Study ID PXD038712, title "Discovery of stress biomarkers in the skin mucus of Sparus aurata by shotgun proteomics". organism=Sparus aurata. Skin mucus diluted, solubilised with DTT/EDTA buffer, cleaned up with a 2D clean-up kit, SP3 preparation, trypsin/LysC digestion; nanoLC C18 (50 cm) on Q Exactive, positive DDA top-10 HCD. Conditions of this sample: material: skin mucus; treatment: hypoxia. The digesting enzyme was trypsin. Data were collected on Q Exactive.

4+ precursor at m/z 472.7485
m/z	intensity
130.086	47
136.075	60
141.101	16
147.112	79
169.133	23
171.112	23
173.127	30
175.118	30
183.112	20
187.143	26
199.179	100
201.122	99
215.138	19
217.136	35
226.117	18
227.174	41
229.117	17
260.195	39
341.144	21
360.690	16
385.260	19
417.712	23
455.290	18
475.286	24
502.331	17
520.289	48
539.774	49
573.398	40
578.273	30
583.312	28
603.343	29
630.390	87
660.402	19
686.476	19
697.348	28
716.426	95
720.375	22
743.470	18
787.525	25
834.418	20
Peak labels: y1 +K at 147.112, y2 +I at 260.195, y6 at 720.375, y6 2+ at 360.690, y7 +N at 834.418, y7 2+ at 417.712, y9 2+ +ML at 539.774, b2 +DL at 229.117, b6 at 697.348, y1-NH3 at 130.086, a2 at 201.122, int. PEN at 341.144
Best match: DLKPENIMLNHEGHIK, 0.99
Modifications: none; Theoretical neutral mass: 1886.9673 Da; Intensity explained: 32%; Bonds covered: 7 of 15; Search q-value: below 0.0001; From protein: Ribosomal protein S6 kinase beta-2 (RPS6KB2, A0A671V0C7)